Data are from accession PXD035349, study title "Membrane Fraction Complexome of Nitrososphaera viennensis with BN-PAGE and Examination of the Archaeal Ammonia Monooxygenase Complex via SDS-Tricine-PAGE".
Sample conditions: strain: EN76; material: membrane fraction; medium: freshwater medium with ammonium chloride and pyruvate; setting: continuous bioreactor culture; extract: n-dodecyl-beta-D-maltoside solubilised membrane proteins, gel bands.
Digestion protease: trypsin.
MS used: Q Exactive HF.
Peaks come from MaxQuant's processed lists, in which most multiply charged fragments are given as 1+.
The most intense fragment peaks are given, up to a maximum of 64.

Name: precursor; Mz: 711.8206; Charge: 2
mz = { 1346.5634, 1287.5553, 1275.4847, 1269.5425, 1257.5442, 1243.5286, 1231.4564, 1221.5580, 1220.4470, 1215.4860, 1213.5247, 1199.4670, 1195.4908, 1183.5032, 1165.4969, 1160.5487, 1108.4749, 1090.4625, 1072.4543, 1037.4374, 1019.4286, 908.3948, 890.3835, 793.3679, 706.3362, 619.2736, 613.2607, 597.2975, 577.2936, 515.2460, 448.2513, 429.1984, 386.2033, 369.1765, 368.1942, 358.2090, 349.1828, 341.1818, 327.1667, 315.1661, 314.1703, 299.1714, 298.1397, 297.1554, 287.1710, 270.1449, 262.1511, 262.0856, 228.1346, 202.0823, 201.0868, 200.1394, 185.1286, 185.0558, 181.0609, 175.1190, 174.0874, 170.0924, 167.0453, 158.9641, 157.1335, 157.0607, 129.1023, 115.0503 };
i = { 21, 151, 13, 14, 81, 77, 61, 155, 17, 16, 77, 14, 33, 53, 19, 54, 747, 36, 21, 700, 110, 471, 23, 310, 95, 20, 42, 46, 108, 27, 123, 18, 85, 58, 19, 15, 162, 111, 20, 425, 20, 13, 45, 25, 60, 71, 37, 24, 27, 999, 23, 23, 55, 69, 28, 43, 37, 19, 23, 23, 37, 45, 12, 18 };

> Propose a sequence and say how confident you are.
SNLAEDSEEVSSR (99%)

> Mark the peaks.
202.0823 b2
1108.4749 y10
1037.4374 y9
908.3948 y8
315.1661 b3
793.3679 y7
349.1828 y3
1221.5580 y11
448.2513 y4
1019.4286 y9-H2O
577.2936 y5
706.3362 y6
386.2033 b4
185.0558 b2-NH3
287.1710 a3
369.1765 b4-NH3
185.1286 int(LA)
298.1397 b3-NH3
175.1190 y1
262.1511 y2
174.0874 a2
157.1335 int(LA-CO)
1090.4625 y10-H2O
228.1346 int(NL)
515.2460 b5
297.1554 b3-H2O
200.1394 int(NL-CO)
201.0868 int(AE)
890.3835 y8-H2O
314.1703 int(LAE)
368.1942 b4-H2O
429.1984 int(LAED)
358.2090 a4
299.1714 int(NLA)